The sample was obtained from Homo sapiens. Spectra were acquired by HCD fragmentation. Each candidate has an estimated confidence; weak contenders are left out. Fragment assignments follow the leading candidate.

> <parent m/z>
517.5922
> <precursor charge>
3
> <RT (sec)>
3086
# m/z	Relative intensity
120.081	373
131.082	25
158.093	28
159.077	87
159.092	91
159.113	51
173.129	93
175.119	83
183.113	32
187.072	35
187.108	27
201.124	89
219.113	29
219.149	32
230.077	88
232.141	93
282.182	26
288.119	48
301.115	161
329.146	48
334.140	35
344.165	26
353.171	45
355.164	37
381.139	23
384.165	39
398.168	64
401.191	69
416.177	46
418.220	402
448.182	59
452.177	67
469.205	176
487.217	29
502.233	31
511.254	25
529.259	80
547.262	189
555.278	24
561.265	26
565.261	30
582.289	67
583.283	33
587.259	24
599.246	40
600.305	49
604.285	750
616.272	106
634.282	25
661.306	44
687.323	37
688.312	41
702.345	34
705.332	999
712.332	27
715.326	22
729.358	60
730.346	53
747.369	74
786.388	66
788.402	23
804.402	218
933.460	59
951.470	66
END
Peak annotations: y1+ +R = 175.119; y2+ +G = 232.141; y3+ +W = 418.220; y4+ +E = 547.262; y5+ +G = 604.285; y6+ +T = 705.332; y6++ = 353.171; y7+ +V = 804.402; y8+ +F = 951.470; b2+ +LS = 201.124; b5+ +VND = 529.259; b6+ +A = 600.305; b7+ +F = 747.369; y1-NH3+ = 158.093; y3-NH3+ = 401.191; y5-NH3+ = 587.259; y6-H2O+ = 687.323; y6-NH3+ = 688.312; y6-H2O++ = 344.165; y7-H2O+ = 786.388; y8-H2O+ = 933.460; b2-H2O+ = 183.113; b3-H2O+ = 282.182; b5-H2O+ = 511.254; b6-H2O+ = 582.289; b7-H2O+ = 729.358; b7-NH3+ = 730.346; a2+ = 173.129; int. TG-CO = 131.082; int. TG = 159.077; int. SV-CO = 159.113; int. DA = 187.072; int. SV = 187.108; int. AF = 219.113; int. ND = 230.077; int. TGE = 288.119; int. NDA = 301.115; int. VND = 329.146; int. DAF = 334.140; int. SVND = 416.177; int. NDAF = 448.182; Imm-F = 120.081; Imm-W = 159.092
Possible peptides: {"LSVNDAFVTGEWGR": "99%"}
Mods: none
Molecular formula: C69H103N19O22
Theoretical neutral mass: 1549.7525 Da
Precursor mass error: +1.5 ppm
Explained intensity: 84%
Backbone bonds with an ion: 10 of 13
Species: Homo sapiens
Precursor neutral mass: 1549.755 Da
Residues the ladder does not order: L1-S2, V3-D5